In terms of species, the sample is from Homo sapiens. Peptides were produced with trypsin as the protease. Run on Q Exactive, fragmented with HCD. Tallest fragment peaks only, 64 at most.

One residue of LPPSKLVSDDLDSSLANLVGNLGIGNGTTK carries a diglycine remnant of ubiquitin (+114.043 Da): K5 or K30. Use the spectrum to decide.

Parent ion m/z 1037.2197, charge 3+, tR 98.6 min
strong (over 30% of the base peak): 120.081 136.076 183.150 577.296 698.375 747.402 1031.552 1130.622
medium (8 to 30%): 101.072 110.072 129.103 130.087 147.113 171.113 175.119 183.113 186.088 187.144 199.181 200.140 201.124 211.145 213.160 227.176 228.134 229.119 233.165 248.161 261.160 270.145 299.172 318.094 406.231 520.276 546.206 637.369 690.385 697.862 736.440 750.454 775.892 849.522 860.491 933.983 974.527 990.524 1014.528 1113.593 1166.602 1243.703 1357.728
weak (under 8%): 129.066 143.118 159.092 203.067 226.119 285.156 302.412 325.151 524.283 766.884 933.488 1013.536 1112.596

Ion(s) y6 at 577.296, y8 at 747.402 and y12 at 1130.622: match for K5, no match for K30. Site: K5. Peptide: LPPSK(gg)LVSDDLDSSLANLVGNLGIGNGTTK.

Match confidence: near certain, 99%
What each peak is:
y1: 147.11
y2: 248.16
y4: 406.23
y5: 520.28
y6: 577.30
y7: 690.39
y8: 747.40
y9: 860.49
y10: 974.53
y11: 1031.55
y12: 1130.62
y13: 1243.70
b2: 211.15
b5: 637.37
b6: 750.45
b7: 849.52
b10: 1166.60
b12²⁺: 697.86
b17²⁺: 933.98
b18²⁺: 990.52
y1-H2O: 129.10
y1-NH3: 130.09
y11-H2O: 1013.54
y11-NH3: 1014.53
y12-NH3: 1113.59
b14-H2O²⁺: 775.89
a2: 183.15
internal LG-CO: 143.12
internal LG: 171.11
internal SL-H2O: 183.11
internal AN: 186.09
internal NL-CO: 200.14
internal SL: 201.12
internal SD: 203.07
internal LV: 213.16
internal NL: 228.13
internal DL: 229.12
internal GNL: 285.16
internal LAN: 299.17
internal SDD: 318.09
internal PPSK(gg): 524.28
internal PPSK(gg)LV: 736.44